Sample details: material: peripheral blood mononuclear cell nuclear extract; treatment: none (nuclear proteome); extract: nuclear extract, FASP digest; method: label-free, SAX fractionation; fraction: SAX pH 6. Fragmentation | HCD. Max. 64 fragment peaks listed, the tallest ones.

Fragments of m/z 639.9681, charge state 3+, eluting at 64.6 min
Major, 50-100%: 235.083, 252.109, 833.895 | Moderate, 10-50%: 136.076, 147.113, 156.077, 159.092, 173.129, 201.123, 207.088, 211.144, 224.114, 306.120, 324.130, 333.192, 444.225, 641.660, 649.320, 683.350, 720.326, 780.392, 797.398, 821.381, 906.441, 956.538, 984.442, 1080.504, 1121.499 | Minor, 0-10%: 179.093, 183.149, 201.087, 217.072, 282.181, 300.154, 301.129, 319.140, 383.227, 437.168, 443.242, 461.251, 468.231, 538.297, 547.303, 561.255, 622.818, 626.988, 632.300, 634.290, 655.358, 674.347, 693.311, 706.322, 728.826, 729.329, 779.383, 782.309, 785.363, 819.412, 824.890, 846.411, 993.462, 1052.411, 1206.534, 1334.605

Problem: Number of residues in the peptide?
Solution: Its length is 16 residues.

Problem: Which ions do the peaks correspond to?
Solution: 147.113 -> y1; 333.192 -> y2; 461.251 -> y3; 720.326 -> y6; 821.381 -> y7; 984.442 -> y8; 1121.499 -> y9; 561.255 -> y9++; 693.311 -> y11++; 728.826 -> y12++; 785.363 -> y13++; 833.895 -> y14++; 252.109 -> b2; 797.398 -> b7; 729.329 -> b13++; 443.242 -> y3-H2O; 444.225 -> y3-NH3; 824.890 -> y14-H2O++; 235.083 -> b2-NH3; 779.383 -> b7-H2O; 1080.504 -> b9-NH3; 224.114 -> a2; 634.290 -> precursor-NH3+++; 183.149 -> internal PL-CO; 211.144 -> internal PL; 282.181 -> internal PLA; 301.129 -> internal YH; 383.227 -> internal PLAT; 683.350 -> internal PLATYH; 136.076 -> immonium Y; 159.092 -> immonium W

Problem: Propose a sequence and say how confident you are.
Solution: NHPLATYHYTGSDQWK
Confidence: 99%

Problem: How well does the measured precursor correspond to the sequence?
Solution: The error is +1.0 ppm, given a calculated m/z of 639.9675.

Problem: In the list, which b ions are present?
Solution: b2, b7 and b13.